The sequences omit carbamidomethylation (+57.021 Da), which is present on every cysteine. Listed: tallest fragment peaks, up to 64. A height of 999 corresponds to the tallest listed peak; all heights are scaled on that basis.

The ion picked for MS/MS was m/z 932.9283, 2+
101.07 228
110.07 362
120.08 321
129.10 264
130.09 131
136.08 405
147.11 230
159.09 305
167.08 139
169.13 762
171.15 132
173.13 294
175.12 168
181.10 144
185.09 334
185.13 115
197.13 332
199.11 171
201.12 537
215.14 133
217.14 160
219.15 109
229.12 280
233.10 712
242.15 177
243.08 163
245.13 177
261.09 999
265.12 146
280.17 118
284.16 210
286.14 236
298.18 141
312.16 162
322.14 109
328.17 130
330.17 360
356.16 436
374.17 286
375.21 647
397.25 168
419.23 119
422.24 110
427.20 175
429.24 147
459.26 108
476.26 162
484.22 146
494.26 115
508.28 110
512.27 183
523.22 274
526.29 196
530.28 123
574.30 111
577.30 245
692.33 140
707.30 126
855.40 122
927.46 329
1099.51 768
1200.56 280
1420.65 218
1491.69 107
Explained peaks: y1 +K 147.11, y3 +PM 375.21, y4 +T 476.26, y5 +T 577.30, y6 +D 692.33, y7 +Y 855.40, y9 +PF 1099.51, y10 +T 1200.56, y12 +GY 1420.65, y13 +A 1491.69, b2 +EM 261.09, b3 +L 374.17, y1-H2O 129.10, y1-NH3 130.09, b2-H2O 243.08, b3-H2O 356.16, b4-H2O 427.20, b5-H2O 484.22, a2 233.10, internal TP-H2O 181.10, internal LA 185.13, internal TP 199.11, internal PF-CO 217.14, internal LAG 242.15, internal PF 245.13, internal YT 265.12, internal GYT 322.14, internal PFYD 523.22, F immonium 120.08, Y immonium 136.08
Sequence: EMLAGYTPFYDTTPMK [very strong, 99%]
Molecular formula: C85H125N17O26S2; Calculated mass: 1863.8423 Da; Precursor mass error: -0.1 ppm; Share of listed intensity explained: 53%; Bond coverage: 11 of 15; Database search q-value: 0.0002; Protein: cAMP-dependent protein kinase type 2 (TPK2, P06245); Organism: Saccharomyces cerevisiae; Observed mass: 1863.842 Da; Order not fixed by the main ion series: E1-M2, G5-Y6, P8-F9, P14-M15

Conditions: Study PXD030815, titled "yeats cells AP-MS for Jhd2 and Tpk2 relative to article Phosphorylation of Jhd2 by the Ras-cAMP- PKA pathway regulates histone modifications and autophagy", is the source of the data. The origin of the sample is Saccharomyces cerevisiae. Yeast grown in YPD to OD600 1.0; bead-beater lysis; anti-FLAG or IgG bead pull-down of tagged bait; on-bead reduction, alkylation, trypsin digestion; C18 desalting; nanoLC (PepMap C18, 70 min gradient) on Q Exactive HF, DDA; Proteome Discoverer search with phosphosites. Sample conditions: material: affinity-purified protein complexes from cell lysate; medium: YPD rich medium; time: grown to OD600 1.0; extract: anti-FLAG or IgG bead affinity purification, on-bead trypsin digest. Enzyme used for proteolysis: trypsin. Measured on Q Exactive HF (HCD).